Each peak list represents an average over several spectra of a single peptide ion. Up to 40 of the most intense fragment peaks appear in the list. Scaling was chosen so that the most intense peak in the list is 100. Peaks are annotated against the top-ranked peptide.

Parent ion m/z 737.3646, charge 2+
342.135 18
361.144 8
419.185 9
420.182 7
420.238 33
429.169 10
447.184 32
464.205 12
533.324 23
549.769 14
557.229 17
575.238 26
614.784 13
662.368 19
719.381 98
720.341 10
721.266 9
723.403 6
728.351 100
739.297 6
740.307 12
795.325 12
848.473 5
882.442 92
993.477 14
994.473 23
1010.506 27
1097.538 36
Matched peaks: {"420.238": "y4", "533.324": "y5", "662.368": "y6", "719.381": "y7", "882.442": "y8", "1010.506": "y9", "1097.538": "y10", "464.205": "b4", "993.477": "y9-NH3", "447.184": "b4-NH3", "575.238": "b5-NH3", "795.325": "b7-NH3", "728.351": "p-H2O^2+"}
Putative IDs:
#1 QTFSQYGEISSVK: firm, 99%
Mods: none | Chemical formula: C65H100N16O23 | Monoisotopic mass: 1472.7147 Da | Intensity explained: 76%

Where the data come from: Origin (species): Zea mays. The technique used to fragment the peptides was CID.